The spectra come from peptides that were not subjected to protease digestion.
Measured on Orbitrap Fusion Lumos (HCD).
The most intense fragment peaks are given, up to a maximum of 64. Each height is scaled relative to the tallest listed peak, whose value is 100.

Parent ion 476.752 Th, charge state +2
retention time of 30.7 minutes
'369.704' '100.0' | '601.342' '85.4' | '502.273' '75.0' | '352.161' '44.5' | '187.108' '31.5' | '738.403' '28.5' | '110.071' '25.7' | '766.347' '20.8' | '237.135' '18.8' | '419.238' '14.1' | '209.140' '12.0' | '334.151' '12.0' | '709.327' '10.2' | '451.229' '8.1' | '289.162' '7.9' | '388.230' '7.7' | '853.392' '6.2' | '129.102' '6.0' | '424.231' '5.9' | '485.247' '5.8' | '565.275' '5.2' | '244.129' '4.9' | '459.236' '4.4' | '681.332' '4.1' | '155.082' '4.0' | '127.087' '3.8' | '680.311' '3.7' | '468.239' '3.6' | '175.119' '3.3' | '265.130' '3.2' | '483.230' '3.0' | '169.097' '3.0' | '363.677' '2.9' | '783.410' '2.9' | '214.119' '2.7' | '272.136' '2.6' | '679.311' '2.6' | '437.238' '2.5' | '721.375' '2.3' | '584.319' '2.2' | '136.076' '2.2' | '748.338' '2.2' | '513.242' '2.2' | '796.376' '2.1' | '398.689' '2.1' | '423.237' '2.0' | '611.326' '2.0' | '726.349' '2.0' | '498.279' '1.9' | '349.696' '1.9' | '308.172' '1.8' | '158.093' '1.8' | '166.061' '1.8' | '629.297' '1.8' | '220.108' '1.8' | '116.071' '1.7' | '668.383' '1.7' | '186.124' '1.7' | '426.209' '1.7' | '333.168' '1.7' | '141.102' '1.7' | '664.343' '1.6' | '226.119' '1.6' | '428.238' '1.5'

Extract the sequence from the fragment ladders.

The precursor at m/z 476.752, charge 2+, has a neutral mass of 951.489 Da.

y series | from C-terminus | start H2O + H+ (19.018):
y1 175.119: +156.101 = R
y(n) 289.162: +114.043 = a mass that would fit N, or G + G
y(n) 388.230: +99.068 = V
y(n) 502.273: +114.043 = N
y(n) 601.342: +99.069 = V
y(n) 738.403: +137.061 = H
Final y -> MH+: 214.09 = possibly D + V

Beginning at a proton (1.007), read the b ions from the N-terminus:
b(n) 352.161: +351.154 = a stretch that the mass alone does not identify
b(n) 451.229: +99.068 = V
b(n) 565.275: +114.046 = N
b(n) 664.343: +99.068 = V
From the last b ion up to MH+ less water: 270.14 = possibly N + R

Partial sequence: <214.09>HVNV<114.043>R.

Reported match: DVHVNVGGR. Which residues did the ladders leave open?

Gap 214.09 -> DV (214.095)
Gap 114.043 -> GG (114.043)
Calculated mass 951.489 Da; observed 951.489 Da.

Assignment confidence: 99%
Assignments:
ion	m/z
immonium H	110.071
y1-NH3	158.093
y1	175.119
internal VN-CO	186.124
a2	187.108
internal VH-CO	209.140
internal VN	214.119
b4++	226.119
internal VH	237.135
y3-NH3	272.136
y3	289.162
b3-H2O	334.151
b3	352.161
y7++	369.704
y4	388.230
y8++	419.238
a4	423.237
b4	451.229
precursor-NH3++	468.239
y5-NH3	485.247
y5	502.273
b5	565.275
y6-NH3	584.319
y6	601.342
b6	664.343
y7	738.403